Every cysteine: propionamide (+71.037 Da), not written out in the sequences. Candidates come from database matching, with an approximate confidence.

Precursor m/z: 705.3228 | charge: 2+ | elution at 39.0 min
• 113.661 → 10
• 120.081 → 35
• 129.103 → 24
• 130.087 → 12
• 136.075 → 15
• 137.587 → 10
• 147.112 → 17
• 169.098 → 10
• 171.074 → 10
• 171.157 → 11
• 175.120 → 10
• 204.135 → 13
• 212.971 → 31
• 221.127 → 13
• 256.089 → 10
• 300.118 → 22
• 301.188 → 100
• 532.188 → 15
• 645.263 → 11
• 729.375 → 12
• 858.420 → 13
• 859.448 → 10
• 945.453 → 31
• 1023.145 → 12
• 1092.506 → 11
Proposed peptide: ESTFSEAEDIPGK (confident)
Monoisotopic mass: 1408.6358 Da
Error: -3.4 ppm
Explained intensity: 62%
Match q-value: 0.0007
Source protein: Peroxisomal ATPase PEX1 (PEX1, E1BPU3)
Residues: 185-197
Taxon: Bos taurus
Order not fixed by the main ion series: E1-T3, A7-I10
Explained peaks:
• 113.661 → 10 = ?
• 120.081 → 35 = imm F
• 129.103 → 24 = y1-18
• 130.087 → 12 = y1-17
• 136.075 → 15 = ?
• 137.587 → 10 = ?
• 147.112 → 17 = y1
• 169.098 → 10 = ?
• 171.074 → 10 = ?
• 171.157 → 11 = ?
• 175.120 → 10 = ?
• 204.135 → 13 = y2
• 212.971 → 31 = ?
• 221.127 → 13 = ?
• 256.089 → 10 = ?
• 300.118 → 22 = b3-18
• 301.188 → 100 = y3
• 532.188 → 15 = ?
• 645.263 → 11 = ?
• 729.375 → 12 = y7
• 858.420 → 13 = y8
• 859.448 → 10 = ?
• 945.453 → 31 = y9
• 1023.145 → 12 = ?
• 1092.506 → 11 = y10

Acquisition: Sample source (organism): Bos taurus. The sample: strain: German Holstein; material: kidney cortex and medulla; medium: total mixed ration, 15% crude protein. Digestion of the proteins employed trypsin. Spectra were acquired on Q Exactive HF.